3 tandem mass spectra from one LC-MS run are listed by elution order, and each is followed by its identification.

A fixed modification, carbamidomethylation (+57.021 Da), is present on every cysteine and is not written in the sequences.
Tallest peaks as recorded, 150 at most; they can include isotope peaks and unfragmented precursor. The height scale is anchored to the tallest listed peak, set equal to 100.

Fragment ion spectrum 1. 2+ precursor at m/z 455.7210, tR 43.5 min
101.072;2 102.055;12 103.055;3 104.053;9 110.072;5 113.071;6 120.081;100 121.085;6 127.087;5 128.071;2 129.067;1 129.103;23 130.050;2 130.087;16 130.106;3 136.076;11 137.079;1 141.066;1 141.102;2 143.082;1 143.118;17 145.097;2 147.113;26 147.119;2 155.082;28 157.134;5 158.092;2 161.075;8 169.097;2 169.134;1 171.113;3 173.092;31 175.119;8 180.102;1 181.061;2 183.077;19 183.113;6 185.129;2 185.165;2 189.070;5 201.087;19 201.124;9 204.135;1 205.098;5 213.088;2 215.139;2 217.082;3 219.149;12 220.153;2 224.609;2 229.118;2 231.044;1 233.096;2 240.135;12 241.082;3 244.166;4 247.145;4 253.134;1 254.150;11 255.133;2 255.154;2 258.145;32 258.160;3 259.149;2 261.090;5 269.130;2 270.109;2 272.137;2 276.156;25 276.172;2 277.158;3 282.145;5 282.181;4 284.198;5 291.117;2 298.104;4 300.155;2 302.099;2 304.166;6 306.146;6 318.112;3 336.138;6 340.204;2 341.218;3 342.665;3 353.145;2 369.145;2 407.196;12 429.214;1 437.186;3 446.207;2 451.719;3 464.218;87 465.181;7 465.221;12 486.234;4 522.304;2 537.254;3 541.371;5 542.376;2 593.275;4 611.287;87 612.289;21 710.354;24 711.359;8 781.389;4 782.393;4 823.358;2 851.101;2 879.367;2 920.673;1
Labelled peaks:
147.113 y1 +K
276.156 y2 +E
407.196 y3 +M
464.218 y4 +G
611.287 y5 +F
306.146 y5 2+
710.354 y6 +V
781.389 y7 +A
201.087 b2 +EA
300.155 b3 +V
129.103 y1-H2O
130.087 y1-NH3
258.145 y2-H2O
446.207 y4-H2O
593.275 y5-H2O
183.077 b2-H2O
282.145 b3-H2O
429.214 b4-H2O
486.234 b5-H2O
102.055 a1
173.092 a2
143.118 AV-CO internal
161.075 GM-CO internal
171.113 AV internal
189.070 GM internal
205.098 FG internal
219.149 VF-CO internal
233.096 ME-CO internal
247.145 VF internal
261.090 ME internal
304.166 VFG internal
318.112 GME internal
336.138 FGM internal
465.181 FGME internal
104.053 imm. M
120.081 imm. F
121.085 imm. F iso1
130.106 y1-H2O iso1
220.153 VF-CO internal iso1
259.149 y2-H2O iso1
277.158 y2 iso1
465.221 y4 iso1
612.289 y5 iso1
711.359 y6 iso1
782.393 y7 iso1
Sequence: EAVFGMEK
Reliability: 0.99
Mods: none; Calculated mass: 909.4266 Da; Bonds covered: 7 of 7; Neutral mass: 909.427 Da

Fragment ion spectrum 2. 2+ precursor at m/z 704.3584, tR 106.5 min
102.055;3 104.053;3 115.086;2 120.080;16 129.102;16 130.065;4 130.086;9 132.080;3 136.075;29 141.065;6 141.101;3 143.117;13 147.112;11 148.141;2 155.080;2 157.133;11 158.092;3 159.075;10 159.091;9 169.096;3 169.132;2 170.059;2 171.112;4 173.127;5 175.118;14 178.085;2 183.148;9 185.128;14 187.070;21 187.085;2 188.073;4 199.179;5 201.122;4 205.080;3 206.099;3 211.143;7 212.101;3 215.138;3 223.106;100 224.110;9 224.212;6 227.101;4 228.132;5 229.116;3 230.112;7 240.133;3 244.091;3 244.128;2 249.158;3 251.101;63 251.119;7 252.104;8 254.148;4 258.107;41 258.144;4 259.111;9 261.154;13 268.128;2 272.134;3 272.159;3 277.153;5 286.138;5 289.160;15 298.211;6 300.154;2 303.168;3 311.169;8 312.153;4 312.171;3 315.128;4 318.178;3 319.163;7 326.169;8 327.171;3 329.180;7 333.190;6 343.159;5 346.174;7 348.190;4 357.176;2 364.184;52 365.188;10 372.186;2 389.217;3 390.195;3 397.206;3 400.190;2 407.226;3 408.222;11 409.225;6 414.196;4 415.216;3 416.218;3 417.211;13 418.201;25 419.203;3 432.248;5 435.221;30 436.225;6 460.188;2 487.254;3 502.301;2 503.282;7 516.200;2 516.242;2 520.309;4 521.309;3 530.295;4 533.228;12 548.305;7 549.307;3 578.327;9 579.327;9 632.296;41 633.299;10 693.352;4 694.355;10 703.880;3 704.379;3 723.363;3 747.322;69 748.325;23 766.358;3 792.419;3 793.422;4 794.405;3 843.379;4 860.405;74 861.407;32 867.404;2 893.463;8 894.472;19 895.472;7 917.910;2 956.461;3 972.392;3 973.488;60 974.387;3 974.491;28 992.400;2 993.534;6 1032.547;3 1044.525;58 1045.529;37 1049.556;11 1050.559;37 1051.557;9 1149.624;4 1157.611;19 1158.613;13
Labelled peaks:
175.118 y1 +R
289.160 y2 +N
418.201 y3 +E
533.228 y4 +D
632.296 y5 +V
747.322 y6 +D
860.405 y7 +I
973.488 y8 +L
1044.525 y9 +A
1157.611 y10 +L
251.101 b2 +SY
364.184 b3 +L
435.221 b4 +A
548.305 b5 +L
158.092 y1-NH3
272.134 y2-NH3
400.190 y3-H2O
516.200 y4-NH3
843.379 y7-NH3
956.461 y8-NH3
346.174 b3-H2O
417.211 b4-H2O
530.295 b5-H2O
223.106 a2
407.226 a4
520.309 a5
157.133 LA-CO internal
185.128 LA internal
201.122 ID-CO internal
229.116 ID internal
244.091 EN internal
249.158 YL-CO internal
277.153 YL internal
298.211 LAL internal
348.190 YLA internal
102.055 imm. E
136.075 imm. Y
224.110 a2 iso1
252.104 b2 iso1
365.188 b3 iso1
419.203 y3 iso1
436.225 b4 iso1
549.307 b5 iso1
633.299 y5 iso1
748.325 y6 iso1
861.407 y7 iso1
974.491 y8 iso1
1045.529 y9 iso1
1158.613 y10 iso1
Sequence: SYLALIDVDENR
Reliability: 0.99
Mods: none; Calculated mass: 1406.7042 Da; Bonds covered: 10 of 11; Neutral mass: 1406.702 Da
Another precursor seems to contribute: ADAVGVTVDGLFNK (2+, m/z 703.37): y1 147.112, b2 187.070, b3 258.107, y2 261.154, b4 357.176, y3 408.222, b5 414.196, y4 521.309, y5 578.327, y6 693.352, y7 792.419, y8 893.463, y10 1049.556

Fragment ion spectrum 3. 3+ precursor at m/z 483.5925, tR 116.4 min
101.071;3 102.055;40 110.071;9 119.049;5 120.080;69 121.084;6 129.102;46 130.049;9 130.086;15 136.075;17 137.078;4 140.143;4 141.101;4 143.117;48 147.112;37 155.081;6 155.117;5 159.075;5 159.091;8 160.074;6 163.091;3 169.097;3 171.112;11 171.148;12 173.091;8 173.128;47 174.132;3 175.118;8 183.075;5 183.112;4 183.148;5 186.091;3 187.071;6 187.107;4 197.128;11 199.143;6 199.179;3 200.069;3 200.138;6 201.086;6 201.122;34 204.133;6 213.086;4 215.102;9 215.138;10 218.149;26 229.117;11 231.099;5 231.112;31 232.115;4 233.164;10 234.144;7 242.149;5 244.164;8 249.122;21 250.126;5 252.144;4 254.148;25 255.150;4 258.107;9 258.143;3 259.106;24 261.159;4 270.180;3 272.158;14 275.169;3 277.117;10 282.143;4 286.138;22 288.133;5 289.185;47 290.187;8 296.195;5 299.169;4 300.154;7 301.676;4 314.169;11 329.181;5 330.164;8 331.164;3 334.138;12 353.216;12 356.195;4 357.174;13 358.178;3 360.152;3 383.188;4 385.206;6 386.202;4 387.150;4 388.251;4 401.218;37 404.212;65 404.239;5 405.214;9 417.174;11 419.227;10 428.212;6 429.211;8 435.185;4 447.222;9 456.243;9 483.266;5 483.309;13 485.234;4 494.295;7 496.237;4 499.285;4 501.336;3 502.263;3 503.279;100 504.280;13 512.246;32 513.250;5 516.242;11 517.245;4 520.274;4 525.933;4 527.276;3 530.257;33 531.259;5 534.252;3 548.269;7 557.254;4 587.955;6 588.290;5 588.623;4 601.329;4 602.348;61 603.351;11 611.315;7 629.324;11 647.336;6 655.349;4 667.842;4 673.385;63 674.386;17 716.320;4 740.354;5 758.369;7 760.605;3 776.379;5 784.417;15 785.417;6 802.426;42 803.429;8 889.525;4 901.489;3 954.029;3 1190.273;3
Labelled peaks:
147.112 y1 +K
218.149 y2 +A
289.185 y3 +A
404.212 y4 +D
503.279 y5 +V
252.144 y5 2+
602.348 y6 +V
301.676 y6 2+
673.385 y7 +A
802.426 y8 +E
901.489 y9 +V
277.117 b2 +EF
334.138 b3 +G
447.222 b4 +I
548.269 b5 +T
647.336 b6 +V
776.379 b7 +E
129.102 y1-H2O
130.086 y1-NH3
200.138 y2-H2O
201.122 y2-NH3
272.158 y3-NH3
386.202 y4-H2O
784.417 y8-H2O
259.106 b2-H2O
429.211 b4-H2O
530.257 b5-H2O
629.324 b6-H2O
758.369 b7-H2O
102.055 a1
249.122 a2
419.227 a4
520.274 a5
143.117 GI-CO internal
159.075 DA-CO internal
171.112 GI internal
171.148 VV-CO internal
173.091 EA-CO internal
183.075 EA-H2O internal
187.071 DA internal
187.107 VD-CO internal
197.128 IT-H2O internal
199.143 VV internal
201.086 EA internal
215.102 VD internal
215.138 IT internal
229.117 VE internal
258.107 DAA internal
270.180 AVV internal
282.143 VEA-H2O internal
286.138 VDA internal
300.154 VEA internal
314.169 VVD internal
330.164 TVE internal
357.174 VDAA internal
385.206 AVVD internal
120.080 imm. F
121.084 imm. F iso1
250.126 a2 iso1
290.187 y3 iso1
331.164 TVE internal iso1
358.178 VDAA internal iso1
405.214 y4 iso1
504.280 y5 iso1
531.259 b5-H2O iso1
603.351 y6 iso1
674.386 y7 iso1
785.417 y8-H2O iso1
803.429 y8 iso1
Sequence: EFGITVEAVVDAAK
Reliability: 0.99
Mods: none; Calculated mass: 1447.7559 Da; Bonds covered: 12 of 13; Neutral mass: 1447.756 Da

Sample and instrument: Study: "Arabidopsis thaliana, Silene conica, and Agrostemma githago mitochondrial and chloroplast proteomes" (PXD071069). The study asks how loss of mitochondrial tRNA and ribosomal protein genes has reshaped the mitochondrial translation machinery, by comparing proteomes of purified mitochondria, purified chloroplasts and total leaf tissue across flowering plants with different mitochondrial gene content. Two biological replicates were taken per species and sample type. This subset holds the Arabidopsis thaliana purified chloroplast replicates. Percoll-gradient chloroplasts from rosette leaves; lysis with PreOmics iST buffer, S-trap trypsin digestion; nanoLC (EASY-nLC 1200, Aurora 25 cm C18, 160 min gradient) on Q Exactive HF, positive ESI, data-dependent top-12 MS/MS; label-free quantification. Recorded for this sample: organism: Arabidopsis thaliana; strain: Col-0; material: purified chloroplasts from rosette leaves; time: about 9 weeks after sowing; medium: potting mix, short day (10 h light); extract: PreOmics iST lysis, S-trap tryptic digest. Digest: trypsin. Fragment spectra were generated by HCD and measured on Q Exactive HF.